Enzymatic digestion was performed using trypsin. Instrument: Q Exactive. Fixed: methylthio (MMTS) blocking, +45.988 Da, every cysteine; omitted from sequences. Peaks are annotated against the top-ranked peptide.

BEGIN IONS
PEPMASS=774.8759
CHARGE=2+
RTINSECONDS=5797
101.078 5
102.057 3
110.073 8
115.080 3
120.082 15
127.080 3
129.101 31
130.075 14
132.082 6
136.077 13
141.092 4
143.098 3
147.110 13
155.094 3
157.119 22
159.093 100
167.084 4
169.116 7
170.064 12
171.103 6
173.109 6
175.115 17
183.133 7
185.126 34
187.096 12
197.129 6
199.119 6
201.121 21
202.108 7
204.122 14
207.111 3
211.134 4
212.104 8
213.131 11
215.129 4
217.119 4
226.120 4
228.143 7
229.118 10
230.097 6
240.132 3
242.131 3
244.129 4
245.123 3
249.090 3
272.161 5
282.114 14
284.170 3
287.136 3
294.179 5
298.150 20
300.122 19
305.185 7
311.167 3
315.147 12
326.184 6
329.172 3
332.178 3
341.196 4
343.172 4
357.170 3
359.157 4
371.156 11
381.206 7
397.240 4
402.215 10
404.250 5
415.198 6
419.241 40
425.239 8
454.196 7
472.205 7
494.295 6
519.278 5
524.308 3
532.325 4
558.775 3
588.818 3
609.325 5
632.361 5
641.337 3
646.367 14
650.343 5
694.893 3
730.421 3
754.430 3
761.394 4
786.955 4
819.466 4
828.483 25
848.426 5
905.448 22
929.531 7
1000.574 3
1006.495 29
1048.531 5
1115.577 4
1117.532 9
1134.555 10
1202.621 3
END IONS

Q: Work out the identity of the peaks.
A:
419.241	y3
532.325	y4
646.367	y5
761.394	y6
848.426	y7
905.448	y8
1006.495	y9
1134.555	y10
229.118	b2
415.198	b3
402.215	y3-NH3
1117.532	y10-NH3
558.775	y10-H2O^2
201.121	a2
287.136	int QTG
120.082	imm F
159.093	imm W

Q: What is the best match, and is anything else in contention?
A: DLWQTGSDNIPFR - 0.99